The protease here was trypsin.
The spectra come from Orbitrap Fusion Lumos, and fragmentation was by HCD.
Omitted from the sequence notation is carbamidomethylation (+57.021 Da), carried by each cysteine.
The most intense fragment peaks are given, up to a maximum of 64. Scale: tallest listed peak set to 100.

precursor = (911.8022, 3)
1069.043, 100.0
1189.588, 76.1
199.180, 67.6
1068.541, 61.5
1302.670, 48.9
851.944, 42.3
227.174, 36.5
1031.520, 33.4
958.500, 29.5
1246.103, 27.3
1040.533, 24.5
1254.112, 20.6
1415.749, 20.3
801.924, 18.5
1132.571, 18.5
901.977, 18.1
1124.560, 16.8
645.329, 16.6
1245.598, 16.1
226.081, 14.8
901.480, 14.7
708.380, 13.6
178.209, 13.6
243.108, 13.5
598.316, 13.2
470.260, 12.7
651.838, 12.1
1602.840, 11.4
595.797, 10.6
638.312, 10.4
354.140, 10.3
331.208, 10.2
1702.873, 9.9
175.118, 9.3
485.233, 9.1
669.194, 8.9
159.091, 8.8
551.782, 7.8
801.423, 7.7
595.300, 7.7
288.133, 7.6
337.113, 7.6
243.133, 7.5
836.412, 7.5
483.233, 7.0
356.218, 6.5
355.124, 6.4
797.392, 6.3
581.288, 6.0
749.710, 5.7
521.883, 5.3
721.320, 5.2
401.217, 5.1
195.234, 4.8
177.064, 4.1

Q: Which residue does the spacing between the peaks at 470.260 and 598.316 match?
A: Observed difference: 128.056. Matching residue: glutamine (Q). Residue mass: 128.059.

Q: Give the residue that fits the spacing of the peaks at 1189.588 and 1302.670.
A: Here the gap is 113.082, a match for leucine or isoleucine (L/I) with its residue mass of 113.084.

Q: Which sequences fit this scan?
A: LLENQGYNVTWILSAGSNKANEGVR
How sure: 99%
Alternative assignments: none found

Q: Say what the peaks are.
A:
| m/z | ion |
|---|---|
| 159.091 | Imm-W |
| 175.118 | y1 |
| 199.180 | a2 |
| 227.174 | b2 |
| 243.108 | internal NQ |
| 243.133 | internal LE |
| 288.133 | internal TW |
| 331.208 | y3 |
| 356.218 | b3 |
| 401.217 | internal TWI |
| 470.260 | b4 |
| 485.233 | internal LENQ |
| 551.782 | y11²⁺ |
| 581.288 | b5-NH3 |
| 595.300 | y12²⁺ |
| 595.797 | y12²⁺ isotope |
| 598.316 | b5 |
| 638.312 | b6-NH3 |
| 645.329 | y6 |
| 651.838 | y13²⁺ |
| 708.380 | y14²⁺ |
| 801.423 | y15²⁺ |
| 836.412 | y23³⁺ |
| 851.944 | y16²⁺ |
| 901.480 | y17²⁺ |
| 901.977 | y17²⁺ isotope |
| 958.500 | y18²⁺ |
| 1031.520 | b9 |
| 1068.541 | y20²⁺ |
| 1069.043 | y20²⁺ isotope |
| 1189.588 | y12 |
| 1245.598 | y23-NH3²⁺ |
| 1246.103 | y23-NH3²⁺ isotope |
| 1254.112 | y23²⁺ |
| 1302.670 | y13 |
| 1415.749 | y14 |
| 1702.873 | b15 |